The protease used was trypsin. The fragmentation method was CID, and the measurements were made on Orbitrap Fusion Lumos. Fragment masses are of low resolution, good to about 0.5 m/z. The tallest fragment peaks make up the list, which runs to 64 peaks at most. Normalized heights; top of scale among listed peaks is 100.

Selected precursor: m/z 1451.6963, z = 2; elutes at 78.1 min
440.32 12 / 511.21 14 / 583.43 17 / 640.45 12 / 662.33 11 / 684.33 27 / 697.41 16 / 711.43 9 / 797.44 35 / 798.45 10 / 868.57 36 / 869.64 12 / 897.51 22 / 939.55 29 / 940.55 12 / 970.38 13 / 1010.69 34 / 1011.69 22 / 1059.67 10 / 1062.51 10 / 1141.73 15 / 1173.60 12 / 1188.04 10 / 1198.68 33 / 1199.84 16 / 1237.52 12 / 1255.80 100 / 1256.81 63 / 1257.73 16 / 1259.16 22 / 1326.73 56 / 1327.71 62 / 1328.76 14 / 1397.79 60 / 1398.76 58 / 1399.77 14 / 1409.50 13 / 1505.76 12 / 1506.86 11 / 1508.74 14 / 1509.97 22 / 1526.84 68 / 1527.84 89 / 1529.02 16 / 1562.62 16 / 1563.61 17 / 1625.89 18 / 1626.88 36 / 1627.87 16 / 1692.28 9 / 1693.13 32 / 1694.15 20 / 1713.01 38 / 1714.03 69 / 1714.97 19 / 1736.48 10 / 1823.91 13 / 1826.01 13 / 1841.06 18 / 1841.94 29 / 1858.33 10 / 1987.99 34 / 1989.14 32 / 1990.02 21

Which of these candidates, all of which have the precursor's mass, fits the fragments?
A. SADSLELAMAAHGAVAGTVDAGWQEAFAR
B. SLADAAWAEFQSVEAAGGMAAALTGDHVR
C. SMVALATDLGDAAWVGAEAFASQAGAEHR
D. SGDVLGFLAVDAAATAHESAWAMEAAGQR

Best fit: B
In terms of matched b and y ions, the counts are 3 for A, 19 for B, 2 for C and 2 for D.

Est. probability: 99%
Peak labels: 440.32 b5-H2O, 511.21 b6-H2O, 583.43 y5, 684.33 y6, 697.41 b7-H2O, 797.44 y7, 798.45 y7 iso1, 868.57 y8, 869.64 y8 iso1, 897.51 b9-H2O, 939.55 y9, 940.55 y9 iso1, 1010.69 y10, 1011.69 y10 iso1, 1062.51 b10, 1141.73 y11, 1173.60 b11-NH3, 1198.68 y12, 1199.84 y12 iso1, 1255.80 y13, 1256.81 y13 iso1, 1326.73 y14, 1397.79 y15, 1398.76 y15 iso1, 1505.76 b14, 1506.86 b14 iso1, 1508.74 y16-H2O, 1526.84 y16, 1625.89 y17, 1713.01 y18, 1823.91 y19-NH3, 1841.06 y19, 1987.99 y20, 1989.14 y20 iso1